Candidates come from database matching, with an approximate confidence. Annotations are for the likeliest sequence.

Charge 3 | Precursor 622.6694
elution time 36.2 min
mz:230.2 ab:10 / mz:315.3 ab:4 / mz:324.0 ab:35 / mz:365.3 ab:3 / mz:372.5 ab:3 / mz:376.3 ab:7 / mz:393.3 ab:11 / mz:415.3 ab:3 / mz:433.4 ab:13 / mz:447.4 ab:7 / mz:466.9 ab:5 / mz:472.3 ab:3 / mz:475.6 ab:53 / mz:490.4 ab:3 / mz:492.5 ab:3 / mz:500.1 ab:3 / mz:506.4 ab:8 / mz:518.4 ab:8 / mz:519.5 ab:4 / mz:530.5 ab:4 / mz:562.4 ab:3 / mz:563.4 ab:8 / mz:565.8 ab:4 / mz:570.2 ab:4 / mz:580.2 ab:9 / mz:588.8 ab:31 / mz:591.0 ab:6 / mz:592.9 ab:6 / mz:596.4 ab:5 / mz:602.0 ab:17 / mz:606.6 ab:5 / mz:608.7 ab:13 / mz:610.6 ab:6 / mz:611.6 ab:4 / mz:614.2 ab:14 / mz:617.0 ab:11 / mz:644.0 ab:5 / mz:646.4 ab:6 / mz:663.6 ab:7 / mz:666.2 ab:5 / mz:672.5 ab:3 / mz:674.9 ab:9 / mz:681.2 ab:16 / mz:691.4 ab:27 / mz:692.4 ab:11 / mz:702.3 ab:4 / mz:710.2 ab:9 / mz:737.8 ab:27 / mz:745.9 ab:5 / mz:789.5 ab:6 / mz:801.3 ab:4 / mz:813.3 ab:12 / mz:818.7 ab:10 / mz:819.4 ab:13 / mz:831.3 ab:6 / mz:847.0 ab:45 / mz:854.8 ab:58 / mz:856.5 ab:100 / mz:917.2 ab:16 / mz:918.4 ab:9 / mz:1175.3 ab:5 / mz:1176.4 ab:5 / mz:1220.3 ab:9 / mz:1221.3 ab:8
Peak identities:
| m/z | ion |
|---|---|
| 646.4 | y3 |
| 324.0 | y3(2+) |
| 818.7 | y5 |
| 475.6 | y6(2+) |
| 588.8 | y8(2+) |
| 681.2 | y10(2+) |
| 737.8 | y11(2+) |
| 393.3 | b1 |
| 506.4 | b2 |
| 563.4 | b3 |
| 691.4 | b4 |
| 917.2 | b6 |
| 1220.3 | b9 |
| 789.5 | b10(2+) |
| 602.0 | b9-18(2+) |
| 365.3 | a1 |
| 617.0 | prec-18(3+) |
| 692.4 | b4+i |
| 1221.3 | b9+i |
Leading candidate: (tmt)-YLGQPEMGDK(tmt)NR [99%]
Elemental formula: C75[13C]8H134N20[15N]2O24S; Monoisotopic mass: 1864.9871 Da; Precursor error: -0.4 ppm; Explained intensity: 40%; Bond coverage: 8 of 11; From protein: Mediator of RNA polymerase II transcription subunit 18 (MED18, Q9BUE0); Organism: Homo sapiens

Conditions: The sample originates from Homo sapiens. Experimental condition: run type: fraction series; material: hiPSC-derived pancreatic endocrine cells and adult pancreatic islets (mixed in TMT pool); extract: basic pH reversed-phase peptide fraction. For digestion, trypsin was used. Spectra from Orbitrap Fusion, fragmentation method CID. Fragment m/z values are accurate only to about 0.5.